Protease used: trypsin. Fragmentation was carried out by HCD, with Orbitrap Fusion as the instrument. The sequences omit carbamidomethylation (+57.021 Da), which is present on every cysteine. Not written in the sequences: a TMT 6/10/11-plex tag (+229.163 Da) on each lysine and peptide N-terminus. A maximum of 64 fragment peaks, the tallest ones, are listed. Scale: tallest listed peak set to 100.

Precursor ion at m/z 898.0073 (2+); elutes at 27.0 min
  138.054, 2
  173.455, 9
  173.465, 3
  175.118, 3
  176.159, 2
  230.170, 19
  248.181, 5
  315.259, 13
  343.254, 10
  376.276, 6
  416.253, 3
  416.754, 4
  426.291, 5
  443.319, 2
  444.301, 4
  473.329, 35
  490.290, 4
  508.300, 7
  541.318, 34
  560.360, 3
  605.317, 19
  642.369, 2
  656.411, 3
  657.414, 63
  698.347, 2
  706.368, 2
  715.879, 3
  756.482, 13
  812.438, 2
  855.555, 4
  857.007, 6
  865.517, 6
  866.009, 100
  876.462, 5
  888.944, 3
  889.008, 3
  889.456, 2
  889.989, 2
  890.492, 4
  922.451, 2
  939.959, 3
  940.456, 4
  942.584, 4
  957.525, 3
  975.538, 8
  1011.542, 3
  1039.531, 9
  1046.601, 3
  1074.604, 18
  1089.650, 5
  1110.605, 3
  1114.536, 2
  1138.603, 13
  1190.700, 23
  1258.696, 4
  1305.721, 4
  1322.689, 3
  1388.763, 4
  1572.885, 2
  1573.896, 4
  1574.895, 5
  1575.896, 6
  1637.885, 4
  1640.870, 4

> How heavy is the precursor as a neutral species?
Take the m/z, subtract 1.00728, multiply what remains by 2, and you get 1794.000 Da.

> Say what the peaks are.
230.17 is cleaved tag, 315.26 is a1+, 343.25 is b1+, 376.28 is y1+, 426.29 is b2-CH4SO+, 473.33 is y2+, 490.29 is b2+, 541.32 is b3-CH4SO+, 560.36 is y3+, 605.32 is b3+, 642.37 is b4-CH4SO+, 657.41 is y4+, 706.37 is b4+, 756.48 is y5+, 855.56 is y6+, 866.01 is precursor-CH4SO++, 876.46 is b6-CH4SO+, 889.01 is precursor-H2O++, 922.45 is b6-H2O+, 940.46 is b6+, 942.58 is y7+, 975.54 is b7-CH4SO+, 1011.54 is a7+, 1039.53 is b7+, 1074.60 is b8-CH4SO+, 1089.65 is y8+, 1110.61 is a8+, 1138.60 is b8+, 1190.70 is y9+, 1258.70 is b10-CH4SO+, 1305.72 is y10+, 1322.69 is b10+, 1388.76 is y11-CH4SO+

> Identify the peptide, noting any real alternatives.
IM(+15.99)N(+0.98)TFSVVPSPK, probability 0.99

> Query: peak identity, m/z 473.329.
It is y2+ at m/z 473.329: the last 2 residues (PK), charge 1+.